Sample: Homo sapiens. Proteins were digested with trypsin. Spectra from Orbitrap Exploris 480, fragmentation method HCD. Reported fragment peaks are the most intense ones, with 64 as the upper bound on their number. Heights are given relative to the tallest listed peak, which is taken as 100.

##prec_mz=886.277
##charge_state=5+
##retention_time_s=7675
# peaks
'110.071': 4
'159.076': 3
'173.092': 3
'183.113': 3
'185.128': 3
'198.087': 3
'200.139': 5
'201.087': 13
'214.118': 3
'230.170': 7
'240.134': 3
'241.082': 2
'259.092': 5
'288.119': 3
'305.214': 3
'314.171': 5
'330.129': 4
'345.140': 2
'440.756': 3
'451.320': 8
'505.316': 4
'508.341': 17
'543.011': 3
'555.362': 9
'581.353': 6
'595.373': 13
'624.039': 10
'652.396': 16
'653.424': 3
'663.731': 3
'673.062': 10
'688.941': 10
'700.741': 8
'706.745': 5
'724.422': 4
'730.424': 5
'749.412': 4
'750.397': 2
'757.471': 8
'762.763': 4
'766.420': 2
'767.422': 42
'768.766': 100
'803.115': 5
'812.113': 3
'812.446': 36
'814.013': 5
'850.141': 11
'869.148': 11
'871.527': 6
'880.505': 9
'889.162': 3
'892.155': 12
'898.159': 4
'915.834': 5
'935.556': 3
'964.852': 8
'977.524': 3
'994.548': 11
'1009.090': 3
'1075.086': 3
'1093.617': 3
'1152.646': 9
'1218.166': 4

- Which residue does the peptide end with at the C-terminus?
  K, lysine.

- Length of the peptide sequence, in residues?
  It contains 34 residues.

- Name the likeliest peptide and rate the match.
  (tmtpro)-TIGTK(tmtpro)PVAHIDQFTADMLGSAELAEEVNLN(deam)GSGK(tmtpro) - 99%

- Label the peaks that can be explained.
  b16+++ 768.77; y5+ 767.42; b17+++ 812.45; y2+ 508.34; y4+ 652.40; int(AE) 201.09; y3+ 595.37; b18+++ 850.14; y7+ 994.55; b19+++ 869.15; b12+++ 624.04; b13+++ 673.06; b8++ 688.94; b5++ 555.36; b16++ 1152.65; y6+ 880.51; b22+++ 964.85; b9++ 757.47; y1+ 451.32; b11++ 871.53; b11+++ 581.35; b14+++ 706.75; b15+++ 730.42; int(EE) 259.09; b10++ 814.01; int(AEL) 314.17; y5-H2O+ 749.41; b20+++ 898.16; b17++ 1218.17; b9+++ 505.32; imm. H 110.07; int(AEE) 330.13; int(TAD) 288.12; b7++ 653.42; int(LA) 185.13; y7-NH3+ 977.52; b13++ 1009.09; b12++ 935.56; int(TA) 173.09; tag ion 305.21; int(VN) 214.12; y6++ 440.76; y8+ 1093.62; b10+++ 543.01; int(GT) 159.08; int(EE-H2O) 241.08; int(GSAE) 345.14; y5-NH3+ 750.40

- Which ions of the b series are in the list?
  b5, b7, b8, b9, b10, b11, b12, b13, b14, b15, b16, b17, b18, b19, b20 and b22.